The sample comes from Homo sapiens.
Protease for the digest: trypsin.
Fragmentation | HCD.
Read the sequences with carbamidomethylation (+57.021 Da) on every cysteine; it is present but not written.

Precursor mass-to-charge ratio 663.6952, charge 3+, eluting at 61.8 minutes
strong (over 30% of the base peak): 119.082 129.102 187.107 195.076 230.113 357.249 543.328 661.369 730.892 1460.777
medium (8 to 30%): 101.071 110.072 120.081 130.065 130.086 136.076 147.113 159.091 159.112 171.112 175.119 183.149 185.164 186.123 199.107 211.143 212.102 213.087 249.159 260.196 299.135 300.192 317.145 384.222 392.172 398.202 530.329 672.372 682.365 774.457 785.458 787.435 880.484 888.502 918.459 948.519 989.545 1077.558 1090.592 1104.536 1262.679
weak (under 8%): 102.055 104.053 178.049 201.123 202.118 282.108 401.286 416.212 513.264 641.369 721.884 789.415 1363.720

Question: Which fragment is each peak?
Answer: 147.113 [y1 +K] | 260.196 [y2 +L] | 357.249 [y3 +P] | 543.328 [y4 +W] | 672.372 [y5 +E] | 785.458 [y6 +L] | 948.519 [y7 +Y] | 1077.558 [y8 +E] | 1262.679 [y10 +GK] | 1363.720 [y11 +T] | 682.365 [y11^2] | 1460.777 [y12 +P] | 730.892 [y12^2] | 787.435 [y13^2 +I] | 880.484 [y15^2 +SV] | 230.113 [b2 +TQ] | 317.145 [b3 +S] | 416.212 [b4 +V] | 129.102 [y1-H2O] | 130.086 [y1-NH3] | 384.222 [y6-H2O^2] | 721.884 [y12-H2O^2] | 212.102 [b2-H2O] | 213.087 [b2-NH3] | 299.135 [b3-H2O] | 398.202 [b4-H2O] | 202.118 [a2] | 159.112 [SV-CO internal] | 171.112 [PT-CO internal] | 183.149 [IP-CO internal] | 186.123 [GK internal] | 187.107 [SV internal] | 199.107 [PT internal] | 211.143 [IP internal] | 300.192 [SVI internal] | 513.264 [PTGKE internal] | 101.071 [Imm-Q] | 102.055 [Imm-E] | 136.076 [Imm-Y] | 159.091 [Imm-W]

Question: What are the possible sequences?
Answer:
- TQSVIPTGKEYLEWPLK 0.99

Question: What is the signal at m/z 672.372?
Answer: m/z 672.372 corresponds to y5, i.e. the last 5 residues (EWPLK), charge 1+.

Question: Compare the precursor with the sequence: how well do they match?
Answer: The expected m/z is 663.6946, making the error +1.0 ppm.

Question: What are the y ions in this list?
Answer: y1, y2, y3, y4, y5, y6, y7, y8, y10, y11, y12, y13 and y15.